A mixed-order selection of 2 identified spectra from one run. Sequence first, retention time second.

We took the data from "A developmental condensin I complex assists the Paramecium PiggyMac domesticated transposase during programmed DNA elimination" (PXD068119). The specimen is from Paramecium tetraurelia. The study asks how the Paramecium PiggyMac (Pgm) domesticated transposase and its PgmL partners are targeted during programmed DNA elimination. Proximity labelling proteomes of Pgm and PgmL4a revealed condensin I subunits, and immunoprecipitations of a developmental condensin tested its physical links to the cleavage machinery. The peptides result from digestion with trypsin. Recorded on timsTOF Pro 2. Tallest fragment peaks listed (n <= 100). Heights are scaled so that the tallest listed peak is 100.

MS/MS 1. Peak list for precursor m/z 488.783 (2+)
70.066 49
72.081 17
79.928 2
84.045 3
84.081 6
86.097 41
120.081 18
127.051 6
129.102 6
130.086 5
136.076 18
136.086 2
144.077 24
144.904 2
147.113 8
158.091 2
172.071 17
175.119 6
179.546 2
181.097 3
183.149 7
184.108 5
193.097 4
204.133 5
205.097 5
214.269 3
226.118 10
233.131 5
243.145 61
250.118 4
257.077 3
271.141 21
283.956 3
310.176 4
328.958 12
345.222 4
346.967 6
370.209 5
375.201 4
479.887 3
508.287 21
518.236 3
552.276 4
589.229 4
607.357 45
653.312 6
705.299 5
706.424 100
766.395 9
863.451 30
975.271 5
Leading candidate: [Carbamidomethyl]-NVVVYGLR (confidence 90%)
Fragment annotation: y1 at 175.119, y3 at 345.222, y4 at 508.287, y5 at 607.357, y6 at 706.424, b1 at 172.071, b2 at 271.141, b3 at 370.209, y1-NH3 at 158.091, a1 at 144.077, a2 at 243.145, immonium V at 72.081, immonium L/I at 86.097, immonium Y at 136.076
Recorded at 46.4 min

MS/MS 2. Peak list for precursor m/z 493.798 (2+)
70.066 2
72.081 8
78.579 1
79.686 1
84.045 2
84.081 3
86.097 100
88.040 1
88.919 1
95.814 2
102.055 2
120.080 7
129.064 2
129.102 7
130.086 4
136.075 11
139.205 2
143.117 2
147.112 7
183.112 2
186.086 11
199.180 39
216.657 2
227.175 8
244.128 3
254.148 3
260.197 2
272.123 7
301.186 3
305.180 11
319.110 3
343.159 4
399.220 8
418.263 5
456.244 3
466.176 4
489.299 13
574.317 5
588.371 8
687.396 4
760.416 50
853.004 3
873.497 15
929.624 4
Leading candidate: IID[Carbamidomethyl]VALGTK (confidence 90%)
Fragment annotation: y1 at 147.112, y3 at 305.180, y4 at 418.263, y5 at 489.299, y6 at 588.371, y7 at 760.416, y8 at 873.497, b2 at 227.175, b3 at 399.220, y1-H2O at 129.102, y1-NH3 at 130.086, a2 at 199.180, internal D[Carbamidomethyl]V-CO at 244.128, internal D[Carbamidomethyl]V at 272.123, internal D[Carbamidomethyl]VA at 343.159, internal ID[Carbamidomethyl]VA at 456.244, immonium V at 72.081, immonium K-NH3 at 84.081, immonium L/I at 86.097
Recorded at 41.2 min